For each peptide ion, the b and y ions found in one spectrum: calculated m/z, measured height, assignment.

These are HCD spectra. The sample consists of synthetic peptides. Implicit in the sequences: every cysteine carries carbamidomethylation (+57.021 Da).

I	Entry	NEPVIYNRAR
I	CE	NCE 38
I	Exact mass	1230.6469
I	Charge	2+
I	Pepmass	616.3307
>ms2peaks
* 175.119 (17) y1
* 244.093 (16) b2
* 246.156 (5) y2
* 340.185 (2) y5++
* 341.146 (9) b3
* 396.727 (6) y6++
* 402.257 (2) y3
* 440.214 (3) b4
* 446.262 (3) y7++
* 494.788 (100) y8++
* 516.300 (3) y4
* 559.309 (6) y9++
* 679.363 (10) y5
* 792.448 (9) y6
* 891.516 (6) y7
* 986.505 (2) b8
* 988.569 (16) y8
* 1057.542 (1) b9

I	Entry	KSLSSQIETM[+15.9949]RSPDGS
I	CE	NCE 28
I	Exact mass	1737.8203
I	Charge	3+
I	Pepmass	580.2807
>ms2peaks
* 106.050 (31) y1
* 163.071 (19) y2
* 216.134 (4) b2
* 278.098 (4) y3
* 316.174 (15) b6++
* 329.218 (6) b3
* 372.716 (5) b7++
* 375.151 (35) y4
* 416.250 (5) b4
* 433.687 (19) y8++
* 437.237 (7) b8++
* 462.183 (8) y5
* 487.761 (5) b9++
* 498.209 (4) y9++
* 503.282 (8) b5
* 554.751 (4) y10++
* 618.284 (18) y6
* 631.341 (100) b6
* 639.330 (22) b11++
* 682.846 (51) b12++
* 731.372 (8) b13++
* 744.425 (48) b7
* 765.320 (23) y7
* 788.885 (44) b14++
* 817.396 (33) b15++
* 866.367 (52) y8
* 873.468 (17) b8
* 995.410 (27) y9
* 1108.494 (4) y10

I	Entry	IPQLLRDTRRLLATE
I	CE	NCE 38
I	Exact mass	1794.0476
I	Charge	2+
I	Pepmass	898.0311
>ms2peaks
* 148.060 (15) y1
* 211.144 (24) b2
* 249.108 (22) y2
* 320.145 (5) y3
* 339.203 (65) b3
* 452.287 (31) b4
* 546.313 (5) y5
* 565.371 (12) b5
* 625.378 (7) b10++
* 702.414 (43) y6
* 721.472 (32) b6
* 728.933 (7) y12++
* 773.981 (11) b13++
* 824.504 (49) b14++
* 836.499 (100) b7
* 841.489 (16) y14++
* 858.516 (58) y7
* 959.563 (46) y8
* 1074.590 (9) y9

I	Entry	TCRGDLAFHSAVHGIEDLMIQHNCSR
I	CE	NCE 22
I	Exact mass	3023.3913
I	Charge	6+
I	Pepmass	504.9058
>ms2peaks
* 209.597 (1) b3++
* 295.621 (3) b5++
* 305.480 (3) y7+++
* 337.145 (7) y5++
* 349.160 (8) y8+++
* 353.499 (6) b9+++
* 386.855 (1) y9+++
* 387.682 (1) b7++
* 401.175 (11) y6++
* 422.182 (2) y3
* 439.212 (5) b12+++
* 457.717 (74) y7++
* 468.212 (3) y11+++
* 484.898 (7) b13+++
* 503.905 (27) b14+++
* 505.906 (15) y12+++
* 523.237 (53) y8++
* 524.913 (2) y13+++
* 529.745 (2) b9++
* 536.225 (9) y4
* 541.600 (3) b15+++
* 570.600 (2) y14+++
* 579.779 (7) y9++
* 584.614 (6) b16+++
* 590.235 (1) b5
* 622.957 (100) b17+++
* 627.302 (3) y16+++
* 637.292 (11) y10++
* 656.312 (9) y17+++
* 658.314 (5) b12++
* 660.651 (29) b18+++
* 673.283 (9) y5
* 701.814 (24) y11++
* 703.319 (2) b6
* 704.331 (2) b19+++
* 801.342 (3) y6
* 933.931 (4) b17++
* 990.473 (2) b18++